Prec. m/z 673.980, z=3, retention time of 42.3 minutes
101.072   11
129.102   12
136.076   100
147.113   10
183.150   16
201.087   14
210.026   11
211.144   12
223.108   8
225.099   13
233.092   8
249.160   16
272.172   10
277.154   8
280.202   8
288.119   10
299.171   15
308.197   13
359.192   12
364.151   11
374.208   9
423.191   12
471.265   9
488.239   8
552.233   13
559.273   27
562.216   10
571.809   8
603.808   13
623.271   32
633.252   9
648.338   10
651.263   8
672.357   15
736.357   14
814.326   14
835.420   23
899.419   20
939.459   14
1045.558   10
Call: YSEAEYAPPIYIAEM(+15.99)EK, probability 0.90
Molecular formula: C92H134N18O31S
Bonds covered: 7 of 16
Organism: Homo sapiens
Precursor neutral mass: 2018.918 Da
Peak annotations: 147.113 (y1) | 423.191 (y3) | 552.233 (y4) | 623.271 (y5) | 736.357 (y6) | 899.419 (y7) | 603.808 (y10²⁺) | 814.326 (b7) | 129.102 (y1-H2O) | 359.192 (y3-CH4SO) | 488.239 (y4-CH4SO) | 559.273 (y5-CH4SO) | 672.357 (y6-CH4SO) | 835.420 (y7-CH4SO) | 1045.558 (y9-CH4SO) | 571.809 (y10-CH4SO²⁺) | 233.092 (b2-H2O) | 562.216 (b5-H2O) | 223.108 (a2) | 183.150 (internal PI-CO) | 201.087 (internal EA) | 211.144 (internal PI) | 249.160 (internal IY-CO) | 277.154 (internal IY) | 288.119 (internal SEA) | 308.197 (internal PPI) | 364.151 (internal AEY) | 374.208 (internal PIY) | 136.076 (Y immonium)

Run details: Source species: Homo sapiens. The sample: material: ejaculated spermatozoa. Proteolytic enzyme: trypsin. Ion dissociation was performed by HCD.